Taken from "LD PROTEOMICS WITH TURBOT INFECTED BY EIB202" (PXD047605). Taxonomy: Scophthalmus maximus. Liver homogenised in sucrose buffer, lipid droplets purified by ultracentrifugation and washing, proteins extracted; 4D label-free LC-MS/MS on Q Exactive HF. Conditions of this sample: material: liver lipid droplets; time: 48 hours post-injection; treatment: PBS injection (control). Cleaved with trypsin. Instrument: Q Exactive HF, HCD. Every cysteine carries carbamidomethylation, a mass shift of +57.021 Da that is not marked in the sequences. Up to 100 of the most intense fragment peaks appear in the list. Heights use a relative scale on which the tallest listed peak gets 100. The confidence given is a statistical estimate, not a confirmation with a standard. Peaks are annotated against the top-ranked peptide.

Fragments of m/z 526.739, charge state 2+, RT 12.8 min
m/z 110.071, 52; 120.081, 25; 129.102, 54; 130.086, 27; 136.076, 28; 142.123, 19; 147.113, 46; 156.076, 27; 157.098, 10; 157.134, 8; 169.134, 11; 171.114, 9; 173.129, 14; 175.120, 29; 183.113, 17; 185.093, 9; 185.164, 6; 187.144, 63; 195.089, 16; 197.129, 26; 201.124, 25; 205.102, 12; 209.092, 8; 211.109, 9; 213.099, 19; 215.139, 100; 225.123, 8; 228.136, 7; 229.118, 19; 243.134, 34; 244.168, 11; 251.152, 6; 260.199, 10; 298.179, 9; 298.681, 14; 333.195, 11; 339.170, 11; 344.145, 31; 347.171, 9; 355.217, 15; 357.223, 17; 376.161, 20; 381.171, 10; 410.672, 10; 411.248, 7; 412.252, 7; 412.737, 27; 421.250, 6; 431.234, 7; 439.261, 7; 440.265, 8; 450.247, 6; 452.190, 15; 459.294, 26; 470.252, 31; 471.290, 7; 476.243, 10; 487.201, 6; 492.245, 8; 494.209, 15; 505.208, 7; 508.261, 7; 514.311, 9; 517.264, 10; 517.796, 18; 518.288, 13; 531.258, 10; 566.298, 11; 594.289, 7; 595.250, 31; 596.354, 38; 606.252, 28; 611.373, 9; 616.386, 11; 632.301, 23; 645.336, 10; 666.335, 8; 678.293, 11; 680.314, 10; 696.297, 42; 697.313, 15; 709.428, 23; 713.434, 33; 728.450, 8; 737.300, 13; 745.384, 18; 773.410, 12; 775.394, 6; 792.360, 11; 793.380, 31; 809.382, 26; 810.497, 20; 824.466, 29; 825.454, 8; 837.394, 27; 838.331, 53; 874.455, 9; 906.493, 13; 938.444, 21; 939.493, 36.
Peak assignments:
imm H	110.07
imm Y	136.08
y1	156.08
a2	187.14
y2-H2O	195.09
b2-H2O	197.13
y2	213.10
b2	215.14
b3-H2O	298.18
y3	376.16
y7-H2O++	410.67
y4-H2O	487.20
y4	505.21
y5	606.25
y6	737.30
y7	838.33
Peptide: ITTMTEYGH (very strong, 99%)
Chemical formula: C45H69N11O16S; Monoisotopic mass: 1051.4644 Da; Intensity explained: 26%; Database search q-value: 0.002; Neutral mass: 1051.463 Da; Cleavage: one end was not made by the enzyme